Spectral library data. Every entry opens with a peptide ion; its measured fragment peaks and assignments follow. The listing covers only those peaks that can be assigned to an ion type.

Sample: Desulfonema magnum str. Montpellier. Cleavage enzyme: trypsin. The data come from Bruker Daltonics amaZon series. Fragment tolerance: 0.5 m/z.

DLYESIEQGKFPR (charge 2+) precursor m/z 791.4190
• [272.06,52] (y2)
• [419.27,100] (y3)
• [522.42,17] (y9-H2O++)
• [595.82,26] (y10++)
• [604.35,54] (y5)
• [721.25,22] (b6)
• [732.48,47] (y6)
• [733.69,99] (y12++)
• [832.41,18] (b7-H2O)
• [843.42,18] (y7-H2O)
• [861.57,17] (y7)
• [978.56,27] (b8)
• [1061.72,17] (y9)
Match confidence: confident, 99%